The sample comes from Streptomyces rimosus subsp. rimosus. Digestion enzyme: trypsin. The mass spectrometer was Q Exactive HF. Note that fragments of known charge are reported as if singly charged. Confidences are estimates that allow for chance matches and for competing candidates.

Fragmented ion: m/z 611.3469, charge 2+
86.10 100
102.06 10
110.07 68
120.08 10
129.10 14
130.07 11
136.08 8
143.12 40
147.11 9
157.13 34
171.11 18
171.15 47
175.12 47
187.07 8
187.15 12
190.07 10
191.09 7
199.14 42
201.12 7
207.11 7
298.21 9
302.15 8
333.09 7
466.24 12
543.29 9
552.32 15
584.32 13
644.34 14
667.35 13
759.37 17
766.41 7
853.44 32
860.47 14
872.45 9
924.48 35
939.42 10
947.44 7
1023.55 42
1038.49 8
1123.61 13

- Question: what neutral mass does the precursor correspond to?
  1220.679 Da = 2 × (m/z − 1.00728).

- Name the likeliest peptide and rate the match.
  VVVASVDTYLR
Confidence: 0.99

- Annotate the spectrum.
  86.10 imm L/I, 136.08 imm Y, 143.12 internal VA-CO, 171.11 internal VA, 171.15 a2, 175.12 y1, 199.14 b2, 298.21 b3, 552.32 y4, 667.35 y5, 766.41 y6, 853.44 y7, 924.48 y8, 1023.55 y9

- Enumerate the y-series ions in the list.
  y1, y4, y5, y6, y7, y8 and y9.